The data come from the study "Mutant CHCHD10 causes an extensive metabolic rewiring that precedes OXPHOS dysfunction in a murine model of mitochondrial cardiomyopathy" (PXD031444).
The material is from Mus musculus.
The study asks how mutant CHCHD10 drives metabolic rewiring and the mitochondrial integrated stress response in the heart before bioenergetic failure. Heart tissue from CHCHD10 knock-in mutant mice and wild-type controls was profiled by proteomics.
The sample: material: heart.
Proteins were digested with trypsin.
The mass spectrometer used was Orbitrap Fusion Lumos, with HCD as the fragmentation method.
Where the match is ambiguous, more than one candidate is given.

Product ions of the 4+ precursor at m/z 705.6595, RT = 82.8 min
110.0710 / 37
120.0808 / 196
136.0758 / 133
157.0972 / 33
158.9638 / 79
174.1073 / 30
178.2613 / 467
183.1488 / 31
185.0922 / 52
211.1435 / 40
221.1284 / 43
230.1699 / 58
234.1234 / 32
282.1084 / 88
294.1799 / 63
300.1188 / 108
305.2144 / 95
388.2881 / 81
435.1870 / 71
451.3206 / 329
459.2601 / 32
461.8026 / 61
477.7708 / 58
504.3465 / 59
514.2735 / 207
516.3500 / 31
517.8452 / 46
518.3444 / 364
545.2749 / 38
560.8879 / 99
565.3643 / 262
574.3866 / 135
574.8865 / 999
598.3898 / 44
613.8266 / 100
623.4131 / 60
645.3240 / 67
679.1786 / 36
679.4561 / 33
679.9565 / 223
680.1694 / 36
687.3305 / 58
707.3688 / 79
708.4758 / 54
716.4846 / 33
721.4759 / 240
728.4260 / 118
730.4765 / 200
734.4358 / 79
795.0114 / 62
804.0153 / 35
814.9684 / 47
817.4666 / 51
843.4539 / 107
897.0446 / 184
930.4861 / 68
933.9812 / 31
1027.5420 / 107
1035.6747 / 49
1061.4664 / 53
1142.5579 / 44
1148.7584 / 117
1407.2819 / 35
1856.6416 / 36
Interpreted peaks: imm F at 120.0808; imm Y at 136.0758; int(PS-CO) at 157.0972; int(LP-CO) at 183.1488; int(PS) at 185.0922; int(LP) at 211.1435; int(DPS-H2O) at 282.1084; int(DPS) at 300.1188; tag ion at 305.2144; int(TFAD) at 435.1870; y1 at 451.3206; int(PLTF) at 459.2601; b3(2+) at 461.8026; y6(2+) at 514.2735; b4(2+) at 518.3444; y2 at 565.3643; b5(2+) at 574.8865; b6(2+) at 623.4131; int(PLTFAD) at 645.3240; b7(2+) at 679.9565; b8-H2O(2+) at 721.4759; y3 at 728.4260; b8(2+) at 730.4765; b9-H2O(2+) at 795.0114; b9(2+) at 804.0153; y4 at 843.4539; b11(2+) at 897.0446; y5 at 930.4861; y6 at 1027.5420; b4 at 1035.6747; y7 at 1142.5579; b5 at 1148.7584
Peptide call: (tmtpro)-K(tmtpro)QGLLPLTFADPSDYNK(tmtpro) (prob. 99%)
Modifications: a TMTpro tag on the N-terminus, a TMTpro tag on K1 and a TMTpro tag on K17 | Formula: C111[13C]21H210N24[15N]6O36 | Theoretical neutral mass: 2818.6051 Da | Precursor error: +1.4 ppm | Explained intensity: 69% | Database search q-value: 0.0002 | Taxon: Mus musculus | Neutral mass: 2818.609 Da